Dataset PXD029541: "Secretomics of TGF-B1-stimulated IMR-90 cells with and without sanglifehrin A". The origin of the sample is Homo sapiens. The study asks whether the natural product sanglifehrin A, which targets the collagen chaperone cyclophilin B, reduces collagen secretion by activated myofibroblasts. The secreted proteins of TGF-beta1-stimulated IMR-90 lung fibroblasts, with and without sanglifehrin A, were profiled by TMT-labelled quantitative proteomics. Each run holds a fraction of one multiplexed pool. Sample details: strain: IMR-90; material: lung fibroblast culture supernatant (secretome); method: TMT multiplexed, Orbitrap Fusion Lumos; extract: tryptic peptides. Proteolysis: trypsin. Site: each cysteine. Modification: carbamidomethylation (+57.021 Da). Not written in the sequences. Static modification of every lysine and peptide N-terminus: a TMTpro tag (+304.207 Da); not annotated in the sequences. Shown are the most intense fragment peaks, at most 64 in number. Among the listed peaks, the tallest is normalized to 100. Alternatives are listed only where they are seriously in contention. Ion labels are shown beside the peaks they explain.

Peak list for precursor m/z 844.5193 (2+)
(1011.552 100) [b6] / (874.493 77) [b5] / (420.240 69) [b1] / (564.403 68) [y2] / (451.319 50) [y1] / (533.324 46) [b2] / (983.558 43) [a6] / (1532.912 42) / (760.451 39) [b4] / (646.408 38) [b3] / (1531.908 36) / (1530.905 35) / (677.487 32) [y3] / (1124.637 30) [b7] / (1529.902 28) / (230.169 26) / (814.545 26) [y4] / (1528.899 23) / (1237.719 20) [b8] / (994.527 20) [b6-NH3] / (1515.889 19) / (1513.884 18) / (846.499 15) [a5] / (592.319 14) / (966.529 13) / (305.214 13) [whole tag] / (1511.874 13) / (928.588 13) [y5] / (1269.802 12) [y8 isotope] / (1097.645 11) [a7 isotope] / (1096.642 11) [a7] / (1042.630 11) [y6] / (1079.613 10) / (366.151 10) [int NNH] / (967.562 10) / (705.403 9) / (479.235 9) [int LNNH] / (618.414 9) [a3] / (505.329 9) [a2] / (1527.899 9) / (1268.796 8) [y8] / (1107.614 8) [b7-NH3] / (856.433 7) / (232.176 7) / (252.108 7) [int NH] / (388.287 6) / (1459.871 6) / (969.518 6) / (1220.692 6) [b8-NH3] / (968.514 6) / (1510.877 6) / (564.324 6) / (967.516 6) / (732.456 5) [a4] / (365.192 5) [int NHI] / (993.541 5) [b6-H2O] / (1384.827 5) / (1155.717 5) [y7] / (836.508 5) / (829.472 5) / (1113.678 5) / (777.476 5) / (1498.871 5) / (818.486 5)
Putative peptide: DLLNNHILK
Estimated confidence: 99%
Also possible: none
Precursor mass error: -2.2 ppm | Matched intensity: 68% | Cleavages seen: 8 of 8 | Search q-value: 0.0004 | Source protein: Transforming growth factor-beta-induced protein ig-h3 (TGFBI, Q15582) | Taxon: Homo sapiens | Residues whose order the peaks leave open: none